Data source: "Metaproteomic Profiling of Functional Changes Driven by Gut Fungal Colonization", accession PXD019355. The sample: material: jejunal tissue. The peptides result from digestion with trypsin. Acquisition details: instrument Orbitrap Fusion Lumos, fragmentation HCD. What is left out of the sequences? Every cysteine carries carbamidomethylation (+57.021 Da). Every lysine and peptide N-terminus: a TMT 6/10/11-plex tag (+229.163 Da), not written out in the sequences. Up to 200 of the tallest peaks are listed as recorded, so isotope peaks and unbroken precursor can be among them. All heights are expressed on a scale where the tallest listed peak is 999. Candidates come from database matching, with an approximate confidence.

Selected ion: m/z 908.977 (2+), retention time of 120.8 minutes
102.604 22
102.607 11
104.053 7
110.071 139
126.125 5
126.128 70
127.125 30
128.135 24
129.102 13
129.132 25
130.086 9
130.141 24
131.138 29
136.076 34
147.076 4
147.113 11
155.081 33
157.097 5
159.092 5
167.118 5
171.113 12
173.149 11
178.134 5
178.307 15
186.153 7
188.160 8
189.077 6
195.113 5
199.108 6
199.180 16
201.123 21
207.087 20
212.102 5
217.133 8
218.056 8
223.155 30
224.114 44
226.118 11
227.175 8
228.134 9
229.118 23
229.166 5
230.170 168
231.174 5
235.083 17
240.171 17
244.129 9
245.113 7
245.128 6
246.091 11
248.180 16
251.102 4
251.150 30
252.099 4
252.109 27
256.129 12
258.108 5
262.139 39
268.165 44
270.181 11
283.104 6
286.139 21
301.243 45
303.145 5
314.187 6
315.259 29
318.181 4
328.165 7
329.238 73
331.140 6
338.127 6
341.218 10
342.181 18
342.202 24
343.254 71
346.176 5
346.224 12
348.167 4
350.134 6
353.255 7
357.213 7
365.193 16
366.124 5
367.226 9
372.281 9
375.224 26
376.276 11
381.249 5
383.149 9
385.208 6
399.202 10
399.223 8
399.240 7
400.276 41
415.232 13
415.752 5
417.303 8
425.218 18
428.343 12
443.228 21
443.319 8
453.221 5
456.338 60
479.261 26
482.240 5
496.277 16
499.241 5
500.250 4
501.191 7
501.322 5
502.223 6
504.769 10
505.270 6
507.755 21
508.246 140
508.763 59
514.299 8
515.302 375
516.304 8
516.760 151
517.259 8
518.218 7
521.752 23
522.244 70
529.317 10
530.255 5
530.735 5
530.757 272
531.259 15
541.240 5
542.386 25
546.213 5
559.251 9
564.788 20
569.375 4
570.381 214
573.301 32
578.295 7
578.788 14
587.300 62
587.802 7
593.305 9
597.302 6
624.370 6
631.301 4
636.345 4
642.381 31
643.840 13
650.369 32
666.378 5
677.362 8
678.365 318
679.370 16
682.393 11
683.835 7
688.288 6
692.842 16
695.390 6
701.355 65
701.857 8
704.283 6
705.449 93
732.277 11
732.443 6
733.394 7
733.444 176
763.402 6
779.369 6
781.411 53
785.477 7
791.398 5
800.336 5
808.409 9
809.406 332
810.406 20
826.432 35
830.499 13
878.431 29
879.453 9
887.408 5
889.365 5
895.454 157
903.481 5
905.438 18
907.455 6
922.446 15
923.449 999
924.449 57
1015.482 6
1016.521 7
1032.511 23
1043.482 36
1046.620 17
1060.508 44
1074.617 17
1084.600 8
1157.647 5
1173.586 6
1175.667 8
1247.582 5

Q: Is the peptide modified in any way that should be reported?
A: No modifications to list.

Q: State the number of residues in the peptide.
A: 15 residues long.

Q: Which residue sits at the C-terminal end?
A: Residue: glycine (G).

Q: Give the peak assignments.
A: 147.08 is y2+ +AG, 329.24 is b1+ +V, 400.28 is b2+ +A, 515.30 is b3+ +D, 678.37 is b4+ +Y, 809.41 is b5+ +M, 923.45 is b6+ +N, 1060.51 is b7+ +H, 530.76 is b7++, 1173.59 is b8+ +L, 587.30 is b8++, 643.84 is b9++ +I, 701.36 is b10++ +D, 228.13 is y3-H2O+, 791.40 is b5-H2O+, 905.44 is b6-H2O+, 1043.48 is b7-NH3+, 521.75 is b7-H2O++, 522.24 is b7-NH3++, 578.30 is b8-H2O++, 578.79 is b8-NH3++, 692.84 is b10-NH3++, 301.24 is a1+, 372.28 is a2+, 650.37 is a4+, 781.41 is a5+, 895.45 is a6+, 1032.51 is a7+, 129.10 is internal GV-CO, 157.10 is internal GV, 171.11 is internal IG, 199.18 is internal LI-CO, 201.12 is internal ID-CO, 223.16 is internal HL-CO, 224.11 is internal NH-CO, 227.18 is internal LI, 229.12 is internal ID, 246.09 is internal MN, 251.15 is internal HL, 252.11 is internal NH, 270.18 is internal IGV, 286.14 is internal DIG, 341.22 is internal IGVA, 342.20 is internal LID, 350.13 is internal ADY, 365.19 is internal NHL, 383.15 is internal MNH, 385.21 is internal DIGV, 399.22 is internal IDIG, 479.26 is internal HLID, 546.21 is internal YMNH, 104.05 is immonium M, 110.07 is immonium H, 136.08 is immonium Y, 230.17 is cleaved tag, 126.13 is reporter, 126.13 is reporter, 127.13 is reporter, 128.14 is reporter, 129.13 is reporter, 130.14 is reporter, 131.14 is reporter, 231.17 is cleaved tag iso1, 516.30 is b3+ iso1, 531.26 is b7++ iso1, 587.80 is b8++ iso1, 679.37 is b4+ iso1, 701.86 is b10++ iso1, 810.41 is b5+ iso1, 924.45 is b6+ iso1

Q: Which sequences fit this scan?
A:
1) VADYMNHLIDIGVAG | near certain

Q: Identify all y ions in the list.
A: y2.

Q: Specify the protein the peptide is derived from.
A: Alpha-amylase 1 (Amy1, P00687), residues 194 to 208; the same sequence is also encoded elsewhere (other genes: 4).

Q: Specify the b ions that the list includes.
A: b1, b2, b3, b4, b5, b6, b7, b8, b9 and b10.

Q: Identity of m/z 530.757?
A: At m/z 530.757: b7++, corresponding to the first 7 residues (VADYMNH), charge 2+.